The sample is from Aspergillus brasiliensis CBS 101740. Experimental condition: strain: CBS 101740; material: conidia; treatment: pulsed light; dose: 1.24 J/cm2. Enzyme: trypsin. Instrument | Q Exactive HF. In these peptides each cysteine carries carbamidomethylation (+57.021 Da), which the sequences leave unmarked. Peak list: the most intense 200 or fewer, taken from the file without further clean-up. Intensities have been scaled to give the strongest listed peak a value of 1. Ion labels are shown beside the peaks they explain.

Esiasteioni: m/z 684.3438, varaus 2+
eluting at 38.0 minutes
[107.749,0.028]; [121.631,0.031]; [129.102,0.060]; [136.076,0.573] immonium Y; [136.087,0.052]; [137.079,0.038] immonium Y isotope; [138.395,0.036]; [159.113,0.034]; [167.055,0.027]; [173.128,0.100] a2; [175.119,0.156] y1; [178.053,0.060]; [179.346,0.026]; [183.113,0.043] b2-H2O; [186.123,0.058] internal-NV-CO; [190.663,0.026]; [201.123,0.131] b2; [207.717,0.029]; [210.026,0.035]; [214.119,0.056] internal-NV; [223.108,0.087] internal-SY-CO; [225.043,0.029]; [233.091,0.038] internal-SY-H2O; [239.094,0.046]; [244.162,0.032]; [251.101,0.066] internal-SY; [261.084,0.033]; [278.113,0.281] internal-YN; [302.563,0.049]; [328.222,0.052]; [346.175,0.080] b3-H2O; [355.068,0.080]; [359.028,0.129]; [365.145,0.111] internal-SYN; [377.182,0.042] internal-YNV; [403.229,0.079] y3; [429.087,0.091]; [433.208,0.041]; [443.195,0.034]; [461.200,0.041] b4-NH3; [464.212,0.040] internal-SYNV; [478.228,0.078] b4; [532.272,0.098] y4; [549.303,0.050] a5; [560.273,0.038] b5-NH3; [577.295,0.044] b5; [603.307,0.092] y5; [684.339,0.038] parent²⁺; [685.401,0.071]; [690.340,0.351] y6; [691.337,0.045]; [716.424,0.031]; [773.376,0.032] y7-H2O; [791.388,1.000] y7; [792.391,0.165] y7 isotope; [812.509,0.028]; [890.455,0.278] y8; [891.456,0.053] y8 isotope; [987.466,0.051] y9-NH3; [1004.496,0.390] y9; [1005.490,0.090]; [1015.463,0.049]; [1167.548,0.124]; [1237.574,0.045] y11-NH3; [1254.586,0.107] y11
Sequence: LSYNVTSAEVER (firm, 99%)
Precursor mass error: +0.1 ppm
Intensity explained: 77%
Bond coverage: 10 of 11
From protein: mitochondrial processing peptidase (ASPBRDRAFT_52481, A0A1L9URW4)
Position in protein: 693-704
Protein's organism: Aspergillus brasiliensis
Precursor neutral mass: 1366.673 Da
Stretches of unproven order: V10-E11